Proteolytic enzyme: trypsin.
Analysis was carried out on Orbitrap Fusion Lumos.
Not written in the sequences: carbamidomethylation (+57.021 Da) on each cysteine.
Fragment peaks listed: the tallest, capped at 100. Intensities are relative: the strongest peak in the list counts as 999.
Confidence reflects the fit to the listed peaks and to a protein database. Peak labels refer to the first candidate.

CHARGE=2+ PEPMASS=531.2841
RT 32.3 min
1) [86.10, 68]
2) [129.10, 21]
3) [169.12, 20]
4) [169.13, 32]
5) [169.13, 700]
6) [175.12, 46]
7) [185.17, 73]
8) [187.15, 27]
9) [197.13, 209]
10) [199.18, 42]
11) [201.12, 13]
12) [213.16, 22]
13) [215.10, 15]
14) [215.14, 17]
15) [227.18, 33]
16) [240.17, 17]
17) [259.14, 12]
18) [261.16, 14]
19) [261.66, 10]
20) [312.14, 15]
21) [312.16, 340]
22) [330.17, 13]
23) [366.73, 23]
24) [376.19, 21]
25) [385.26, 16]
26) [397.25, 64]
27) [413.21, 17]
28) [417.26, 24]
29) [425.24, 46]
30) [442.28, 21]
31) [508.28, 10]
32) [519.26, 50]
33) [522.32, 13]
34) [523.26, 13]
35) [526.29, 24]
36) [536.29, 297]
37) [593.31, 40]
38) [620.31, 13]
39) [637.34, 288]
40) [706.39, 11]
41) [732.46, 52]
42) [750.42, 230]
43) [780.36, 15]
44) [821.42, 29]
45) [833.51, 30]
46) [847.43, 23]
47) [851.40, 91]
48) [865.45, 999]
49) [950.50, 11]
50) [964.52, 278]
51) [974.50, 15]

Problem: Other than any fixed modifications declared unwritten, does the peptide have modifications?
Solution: No, none to report.

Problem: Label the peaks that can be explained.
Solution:
| m/z | ion |
|---|---|
| 175.12 | y1+ |
| 536.29 | y4+ |
| 637.34 | y5+ |
| 750.42 | y6+ |
| 865.45 | y7+ |
| 964.52 | y8+ |
| 197.13 | b2+ |
| 312.16 | b3+ |
| 425.24 | b4+ |
| 526.29 | b5+ |
| 259.14 | y2-NH3+ |
| 519.26 | y4-NH3+ |
| 620.31 | y5-NH3+ |
| 847.43 | y7-H2O+ |
| 508.28 | b5-H2O+ |
| 169.13 | a2+ |
| 397.25 | a4+ |
| 187.15 | IT-CO internal |
| 215.10 | VD internal |
| 215.14 | IT internal |
| 330.17 | DIT internal |
| 86.10 | immonium L/I |

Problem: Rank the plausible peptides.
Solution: PVDITPYTR
Confidence: confident, 99%
Runners-up: n/a

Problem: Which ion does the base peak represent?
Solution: The signal at m/z 865.45 is annotated y7+: the last 7 residues (DITPYTR), charge 1+.